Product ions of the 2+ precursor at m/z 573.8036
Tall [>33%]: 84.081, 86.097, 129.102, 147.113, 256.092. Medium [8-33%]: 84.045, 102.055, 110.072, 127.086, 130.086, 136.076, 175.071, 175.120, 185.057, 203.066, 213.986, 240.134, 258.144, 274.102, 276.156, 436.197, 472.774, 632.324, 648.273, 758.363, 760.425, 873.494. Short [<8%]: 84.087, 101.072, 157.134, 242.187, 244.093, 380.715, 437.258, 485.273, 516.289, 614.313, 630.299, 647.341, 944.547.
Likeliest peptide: DSALKDQIEK
Est. probability: 99%
Alternatives: none close
Modifications: none; Monoisotopic mass: 1145.5928 Da; Explained intensity: 82%; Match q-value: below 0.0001; Protein: Histidine kinase/HSP90-like ATPase domain-containing protein (DPMN_005153, A0A9D4MS56); Organism: Dreissena polymorpha; Measured neutral mass: 1145.593 Da; Residues whose order the peaks leave open: none
Annotation: y1-H2O+ 129.102, immonium K-NH3 84.081, immonium L/I 86.097, y1+ 147.113, b3-H2O+ 256.092, y6+ 760.425, b3+ 274.102, y1-NH3+ 130.086, b5++ 258.144, b2-H2O+ 185.057, y5+ 632.324, b2+ 203.066, y2+ 276.156, immonium E 102.055, y7+ 873.494, b7+ 758.363, immonium E-H2O 84.045, a2+ 175.071, y8++ 472.774, internal DQ 244.093, y9++ 516.289, y6++ 380.715, y5-H2O+ 614.313, internal LKDQ 485.273, y7++ 437.258, internal LK 242.187, b6+ 630.299, y8+ 944.547, immonium Q 101.072

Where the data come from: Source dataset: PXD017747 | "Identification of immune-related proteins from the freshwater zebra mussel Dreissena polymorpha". Taxonomy: Dreissena polymorpha. Enzyme: trypsin. The peptides were measured on Q Exactive HF.